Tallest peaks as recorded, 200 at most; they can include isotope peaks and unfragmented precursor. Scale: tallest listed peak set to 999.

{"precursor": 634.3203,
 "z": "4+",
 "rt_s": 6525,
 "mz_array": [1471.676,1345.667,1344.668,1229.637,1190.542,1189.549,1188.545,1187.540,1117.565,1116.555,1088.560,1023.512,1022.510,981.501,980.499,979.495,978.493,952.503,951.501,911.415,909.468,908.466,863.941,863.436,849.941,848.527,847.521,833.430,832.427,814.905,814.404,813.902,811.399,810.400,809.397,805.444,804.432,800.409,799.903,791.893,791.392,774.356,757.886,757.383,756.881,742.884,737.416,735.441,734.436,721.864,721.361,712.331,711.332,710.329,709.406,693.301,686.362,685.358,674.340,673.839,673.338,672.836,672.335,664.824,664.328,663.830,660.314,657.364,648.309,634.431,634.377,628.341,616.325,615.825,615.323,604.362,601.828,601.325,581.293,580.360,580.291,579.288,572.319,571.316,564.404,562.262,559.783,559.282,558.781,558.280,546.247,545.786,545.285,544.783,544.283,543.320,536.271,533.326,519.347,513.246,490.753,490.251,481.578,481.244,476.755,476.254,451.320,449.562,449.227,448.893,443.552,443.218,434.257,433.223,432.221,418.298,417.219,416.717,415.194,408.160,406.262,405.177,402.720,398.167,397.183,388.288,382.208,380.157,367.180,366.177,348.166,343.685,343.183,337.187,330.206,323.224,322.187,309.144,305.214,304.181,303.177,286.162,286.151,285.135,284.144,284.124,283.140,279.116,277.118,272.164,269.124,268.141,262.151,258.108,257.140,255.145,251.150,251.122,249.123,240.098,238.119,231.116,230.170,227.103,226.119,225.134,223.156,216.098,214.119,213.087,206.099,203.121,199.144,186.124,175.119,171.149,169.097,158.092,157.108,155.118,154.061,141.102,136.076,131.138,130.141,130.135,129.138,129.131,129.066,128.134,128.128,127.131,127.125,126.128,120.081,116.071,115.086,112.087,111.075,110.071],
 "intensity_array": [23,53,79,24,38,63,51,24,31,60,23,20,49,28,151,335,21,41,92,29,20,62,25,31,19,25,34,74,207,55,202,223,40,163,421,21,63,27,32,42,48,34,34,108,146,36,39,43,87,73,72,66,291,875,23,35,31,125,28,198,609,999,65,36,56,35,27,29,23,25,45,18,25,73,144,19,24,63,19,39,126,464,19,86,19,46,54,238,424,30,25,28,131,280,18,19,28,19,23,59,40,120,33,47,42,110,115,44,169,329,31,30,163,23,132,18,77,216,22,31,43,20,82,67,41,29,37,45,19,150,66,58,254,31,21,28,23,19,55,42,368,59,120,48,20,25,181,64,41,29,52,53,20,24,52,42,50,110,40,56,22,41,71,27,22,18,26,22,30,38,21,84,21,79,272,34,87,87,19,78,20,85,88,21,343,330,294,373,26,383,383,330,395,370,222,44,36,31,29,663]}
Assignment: (tmtpro)-EHNFFHLDPANVVMFEQR [confident, 99%]
Modifications: a TMTpro tag on the N-terminus
Theoretical neutral mass: 2533.2497 Da
Mass error: +0.9 ppm
Matched intensity: 85%
Bonds covered: 17 of 17
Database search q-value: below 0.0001
Species: Homo sapiens
Measured neutral mass: 2533.252 Da
Peak assignments:
m/z 110.071: imm(H)
m/z 111.075: imm(H) M+1
m/z 112.087: imm(R-NH3)
m/z 120.081: imm(F)
m/z 126.128: reporter ion
m/z 127.125: reporter ion
m/z 127.131: reporter ion
m/z 128.128: reporter ion
m/z 128.134: reporter ion
m/z 129.131: reporter ion
m/z 129.138: reporter ion
m/z 130.135: reporter ion
m/z 130.141: reporter ion
m/z 131.138: reporter ion
m/z 141.102: PA-CO internal
m/z 157.108: y1-H2O
m/z 158.092: y1-NH3
m/z 169.097: PA internal
m/z 171.149: VV-CO internal
m/z 175.119: y1
m/z 186.124: NV-CO internal
m/z 199.144: VV internal
m/z 203.121: VM-CO internal
m/z 213.087: DP internal
m/z 214.119: NV internal
m/z 223.156: HL-CO internal
m/z 231.116: VM internal
m/z 240.098: EQ-H2O internal
m/z 249.123: FE-CO internal
m/z 251.122: MF-CO internal
m/z 251.150: HL internal
m/z 257.140: FH-CO internal
m/z 258.108: EQ internal
m/z 277.118: FE internal
m/z 279.116: MF internal
m/z 283.140: PAN internal
m/z 284.124: DPA internal
m/z 284.144: PAN internal M+1
m/z 285.135: FH internal
m/z 286.151: y2-NH3
m/z 286.162: b2++
m/z 303.177: y2
m/z 304.181: y2 M+1
m/z 305.214: whole tag
m/z 343.183: b3++
m/z 343.685: b3++ M+1
m/z 366.177: HLD internal
m/z 367.180: HLD internal M+1
m/z 382.208: PANV internal
m/z 398.167: DPAN internal
m/z 405.177: FEQ internal
m/z 406.262: a1
m/z 408.160: MFE internal
m/z 415.194: y3-NH3
m/z 416.717: b4++
m/z 417.219: b4++ M+1
m/z 432.221: y3
m/z 433.223: y3 M+1
m/z 434.257: b1
m/z 448.893: b8+++
m/z 449.227: b8+++ M+1
m/z 449.562: b8+++ M+2
m/z 481.244: b9+++
m/z 481.578: b9+++ M+1
m/z 490.251: b5++
m/z 490.753: b5++ M+1
m/z 513.246: FHLD internal
m/z 543.320: a2
m/z 545.285: FFHL internal
m/z 546.247: HNFF internal
m/z 558.781: b6++
m/z 559.282: b6++ M+1
m/z 559.783: b6++ M+2
m/z 562.262: y4-NH3
m/z 571.316: b2
m/z 572.319: b2 M+1
m/z 579.288: y4
m/z 580.291: y4 M+1
m/z 581.293: y4 M+2
m/z 615.323: b7++
m/z 615.825: b7++ M+1
m/z 616.325: b7++ M+2
m/z 657.364: a3
m/z 663.830: b8-H2O++
m/z 664.328: b8-NH3++
m/z 664.824: b8-NH3++ M+1
m/z 672.836: b8++
m/z 673.338: b8++ M+1
m/z 673.839: b8++ M+2
m/z 674.340: b8++ M+3
m/z 685.358: b3
m/z 686.362: b3 M+1
m/z 693.301: y5-NH3
m/z 710.329: y5
m/z 711.332: y5 M+1
m/z 712.331: y5 M+2
m/z 721.361: b9++
m/z 721.864: b9++ M+1
m/z 756.881: b10++
m/z 757.383: b10++ M+1
m/z 757.886: b10++ M+2
m/z 791.392: y6-H2O
m/z 804.432: a4
m/z 809.397: y6
m/z 810.400: y6 M+1
m/z 811.399: y6 M+2
m/z 813.902: b11++
m/z 814.404: b11++ M+1
m/z 814.905: b11++ M+2
m/z 832.427: b4
m/z 833.430: b4 M+1
m/z 863.436: b12++
m/z 863.941: b12++ M+1
m/z 908.466: y7
m/z 909.468: y7 M+1
m/z 951.501: a5
m/z 952.503: a5 M+1
m/z 978.493: b14++
m/z 979.495: b5
m/z 980.499: b5 M+1
m/z 981.501: b5 M+2
m/z 1022.510: y8
m/z 1023.512: y8 M+1
m/z 1088.560: a6
m/z 1116.555: b6
m/z 1117.565: b6 M+1
m/z 1229.637: b7
m/z 1344.668: b8
m/z 1345.667: b8 M+1

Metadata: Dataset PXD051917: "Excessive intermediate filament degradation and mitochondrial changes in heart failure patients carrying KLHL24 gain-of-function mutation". Organism of origin: Homo sapiens. Cleaved with trypsin. The peptide ions were fragmented by HCD; the mass spectrometer was Orbitrap Exploris 480.